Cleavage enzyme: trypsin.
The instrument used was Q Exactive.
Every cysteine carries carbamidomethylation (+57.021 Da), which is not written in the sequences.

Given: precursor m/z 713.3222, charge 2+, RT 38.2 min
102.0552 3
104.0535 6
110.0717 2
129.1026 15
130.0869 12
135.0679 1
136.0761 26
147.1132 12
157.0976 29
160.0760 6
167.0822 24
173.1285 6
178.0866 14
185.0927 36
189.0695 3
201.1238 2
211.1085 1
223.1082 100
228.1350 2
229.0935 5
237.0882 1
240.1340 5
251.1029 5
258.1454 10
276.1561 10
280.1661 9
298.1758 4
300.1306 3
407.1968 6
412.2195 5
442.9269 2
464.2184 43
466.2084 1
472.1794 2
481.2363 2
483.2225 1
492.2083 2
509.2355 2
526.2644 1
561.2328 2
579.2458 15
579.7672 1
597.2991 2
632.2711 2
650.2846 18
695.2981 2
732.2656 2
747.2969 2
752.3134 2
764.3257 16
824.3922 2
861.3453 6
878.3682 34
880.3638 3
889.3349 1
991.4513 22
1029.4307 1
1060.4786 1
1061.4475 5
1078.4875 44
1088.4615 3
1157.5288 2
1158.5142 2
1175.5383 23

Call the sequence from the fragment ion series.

The precursor appears at m/z 713.3222 with charge 2+; its neutral mass is 1424.630 Da.

y-ion series, C-terminus onward, starting at 19.018 (water plus a proton):
y1 147.1132: +128.0954 = K
y2 276.1561: +129.0429 = E
y3 407.1968: +131.0407 = M
y4 464.2184: +57.0216 = G
y5 579.2458: +115.0274 = D
y6 650.2846: +71.0388 = A
y7 764.3257: +114.0411 = N
y8 878.3682: +114.0425 = N
y9 991.4513: +113.0831 = L/I
y10 1078.4875: +87.0362 = S
y11 1175.5383: +97.0508 = P
Step from the last y ion to MH+: 250.10 = a mass that would fit S + Y

Together the steps give [250.10]PSLNNADGMEK, with each open stretch written as its mass. L = Leu or Ile.

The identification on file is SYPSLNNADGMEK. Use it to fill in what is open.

250.10: SY, 250.095 by calculation
Total: 1424.624 Da calculated, 1424.630 Da from the precursor.

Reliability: secure
Ions assigned: 223.1082 is a(2), 1078.4875 is y(10), 464.2184 is y(4), 185.0927 is int PS, 878.3682 is y(8), 157.0976 is int PS-CO, 136.0761 is immonium Y, 167.0822 is int PS-H2O, 1175.5383 is y(11), 991.4513 is y(9), 650.2846 is y(6), 764.3257 is y(7), 579.2458 is y(5), 129.1026 is y(1)-H2O, 130.0869 is y(1)-NH3, 147.1132 is y(1), 258.1454 is y(2)-H2O, 276.1561 is y(2), 280.1661 is int PSL-H2O, 104.0535 is immonium M, 407.1968 is y(3), 861.3453 is y(8)-NH3, 173.1285 is int SL-CO, 412.2195 is int PSLN, 251.1029 is b(2), 229.0935 is int NN, 298.1758 is int PSL, 300.1306 is int NNA, 189.0695 is int GM, 102.0552 is immonium E, 228.1350 is int LN, 1158.5142 is y(11)-NH3, 561.2328 is y(5)-H2O, 201.1238 is int SL, 747.2969 is y(7)-NH3, 632.2711 is y(6)-H2O, 597.2991 is int PSLNNA, 1157.5288 is y(11)-H2O, 526.2644 is int PSLNN, 1060.4786 is y(10)-H2O